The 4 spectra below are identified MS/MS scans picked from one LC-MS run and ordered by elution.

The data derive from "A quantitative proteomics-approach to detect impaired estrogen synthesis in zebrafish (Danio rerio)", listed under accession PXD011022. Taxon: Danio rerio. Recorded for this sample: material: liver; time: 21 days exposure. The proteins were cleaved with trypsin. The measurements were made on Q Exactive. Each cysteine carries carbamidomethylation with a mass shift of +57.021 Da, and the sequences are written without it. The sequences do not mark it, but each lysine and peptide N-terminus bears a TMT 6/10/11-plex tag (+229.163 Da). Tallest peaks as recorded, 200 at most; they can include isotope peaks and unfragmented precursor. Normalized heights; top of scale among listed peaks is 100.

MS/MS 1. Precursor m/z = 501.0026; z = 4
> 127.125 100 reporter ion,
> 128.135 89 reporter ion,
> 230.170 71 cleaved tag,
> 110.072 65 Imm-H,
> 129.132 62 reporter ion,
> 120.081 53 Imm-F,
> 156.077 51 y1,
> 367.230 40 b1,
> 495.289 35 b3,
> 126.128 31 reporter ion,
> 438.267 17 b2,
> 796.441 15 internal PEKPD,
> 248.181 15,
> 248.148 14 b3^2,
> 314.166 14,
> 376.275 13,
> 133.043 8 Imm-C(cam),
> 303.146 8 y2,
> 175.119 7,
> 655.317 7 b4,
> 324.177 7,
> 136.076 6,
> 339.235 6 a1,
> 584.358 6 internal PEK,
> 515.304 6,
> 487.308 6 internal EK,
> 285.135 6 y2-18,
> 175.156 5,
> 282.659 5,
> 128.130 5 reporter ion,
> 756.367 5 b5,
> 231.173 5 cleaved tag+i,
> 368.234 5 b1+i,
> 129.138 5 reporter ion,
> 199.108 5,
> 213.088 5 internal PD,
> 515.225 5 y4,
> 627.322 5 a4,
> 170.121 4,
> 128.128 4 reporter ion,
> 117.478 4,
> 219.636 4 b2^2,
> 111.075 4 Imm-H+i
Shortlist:
  HAGCTFPEKPDFH - 99%
Calculated monoisotopic mass: 1999.9980 Da; Precursor mass error: -8.3 ppm; Measured neutral mass: 1999.981 Da

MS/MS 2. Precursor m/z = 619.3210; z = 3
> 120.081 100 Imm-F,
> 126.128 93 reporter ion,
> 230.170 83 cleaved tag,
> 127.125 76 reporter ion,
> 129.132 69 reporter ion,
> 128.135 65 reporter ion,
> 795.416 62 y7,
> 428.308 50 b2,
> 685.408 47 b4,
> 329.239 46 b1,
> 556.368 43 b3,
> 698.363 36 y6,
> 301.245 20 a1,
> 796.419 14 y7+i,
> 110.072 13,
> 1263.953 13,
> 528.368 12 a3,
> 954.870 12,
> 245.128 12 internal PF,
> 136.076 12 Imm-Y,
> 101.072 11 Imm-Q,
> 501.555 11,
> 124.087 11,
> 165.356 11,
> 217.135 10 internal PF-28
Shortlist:
  VVQEFNDPFYGGVR - 90%
Calculated monoisotopic mass: 1854.9467 Da; Precursor mass error: -3.0 ppm; Measured neutral mass: 1854.941 Da

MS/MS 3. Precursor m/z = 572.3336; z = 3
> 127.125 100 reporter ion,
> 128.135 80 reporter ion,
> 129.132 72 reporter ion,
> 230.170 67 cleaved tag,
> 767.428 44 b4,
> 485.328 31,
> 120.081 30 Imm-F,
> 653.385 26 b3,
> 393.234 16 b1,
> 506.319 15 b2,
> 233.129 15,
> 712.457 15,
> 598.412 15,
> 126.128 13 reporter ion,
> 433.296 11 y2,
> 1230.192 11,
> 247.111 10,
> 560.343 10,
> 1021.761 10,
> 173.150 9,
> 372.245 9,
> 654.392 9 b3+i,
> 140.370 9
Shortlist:
  YLFNVPYGVGK - 99%
Calculated monoisotopic mass: 1713.9860 Da; Precursor mass error: -4.1 ppm; Measured neutral mass: 1713.979 Da

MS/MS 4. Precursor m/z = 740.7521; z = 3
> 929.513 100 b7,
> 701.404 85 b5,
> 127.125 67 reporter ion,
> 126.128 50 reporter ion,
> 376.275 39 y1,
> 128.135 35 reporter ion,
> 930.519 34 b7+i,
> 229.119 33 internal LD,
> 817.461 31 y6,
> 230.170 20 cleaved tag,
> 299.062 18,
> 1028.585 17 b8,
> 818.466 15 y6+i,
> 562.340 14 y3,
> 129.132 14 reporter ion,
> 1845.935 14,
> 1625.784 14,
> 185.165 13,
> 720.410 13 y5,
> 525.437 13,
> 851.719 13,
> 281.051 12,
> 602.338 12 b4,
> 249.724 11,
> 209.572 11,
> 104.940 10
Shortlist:
  VTDGVLDVIVYPSAADK - 99%
Calculated monoisotopic mass: 2219.2455 Da; Precursor mass error: -5.0 ppm; Measured neutral mass: 2219.234 Da